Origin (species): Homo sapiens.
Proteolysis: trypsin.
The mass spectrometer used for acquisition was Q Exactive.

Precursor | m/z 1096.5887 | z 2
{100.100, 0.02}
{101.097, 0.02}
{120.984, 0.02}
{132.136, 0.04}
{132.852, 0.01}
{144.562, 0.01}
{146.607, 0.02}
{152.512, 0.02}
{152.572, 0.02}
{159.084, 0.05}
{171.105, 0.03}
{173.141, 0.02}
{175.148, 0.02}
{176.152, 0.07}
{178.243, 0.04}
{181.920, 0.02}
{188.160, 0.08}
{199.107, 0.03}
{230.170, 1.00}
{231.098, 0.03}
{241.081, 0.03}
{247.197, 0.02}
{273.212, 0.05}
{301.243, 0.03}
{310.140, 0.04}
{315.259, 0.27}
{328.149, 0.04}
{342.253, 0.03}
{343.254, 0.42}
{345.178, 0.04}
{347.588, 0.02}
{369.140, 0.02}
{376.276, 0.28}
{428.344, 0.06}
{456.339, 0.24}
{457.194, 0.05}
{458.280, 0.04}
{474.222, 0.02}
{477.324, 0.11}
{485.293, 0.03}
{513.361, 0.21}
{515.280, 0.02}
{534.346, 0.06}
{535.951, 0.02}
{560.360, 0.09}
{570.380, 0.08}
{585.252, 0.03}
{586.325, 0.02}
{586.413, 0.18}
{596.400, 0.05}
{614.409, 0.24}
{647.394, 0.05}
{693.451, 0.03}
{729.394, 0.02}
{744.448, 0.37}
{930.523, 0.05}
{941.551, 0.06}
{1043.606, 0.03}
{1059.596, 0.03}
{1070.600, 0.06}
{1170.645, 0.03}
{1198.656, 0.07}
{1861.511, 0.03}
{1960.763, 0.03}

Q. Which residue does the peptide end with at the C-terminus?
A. The residue is lysine (K).

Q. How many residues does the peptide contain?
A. Residue count: 15.

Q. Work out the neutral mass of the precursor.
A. Result 2191.163 Da; calc: (m/z − 1.00728) × 2.

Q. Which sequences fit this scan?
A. (tmt)-LLGTPTEEQWPSM(ox)TK(tmt) (99%)

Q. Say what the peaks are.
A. y1+ 376.28, y2+ 477.32, b1+ 343.25, b2+ 456.34, b3+ 513.36, b4+ 614.41, b7+ 941.55, b8+ 1070.60, b9+ 1198.66, y3-CH4SO+ 560.36, y4-CH4SO+ 647.39, y5-CH4SO+ 744.45, y6-CH4SO+ 930.52, b4-H2O+ 596.40, b5-H2O+ 693.45, a1+ 315.26, a2+ 428.34, a4+ 586.41, PTE-H2O internal 310.14, PTE internal 328.15, PTEE internal 457.19, PTEEQ internal 585.25, whole tag 230.17

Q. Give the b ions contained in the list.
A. b1, b2, b3, b4, b7, b8 and b9.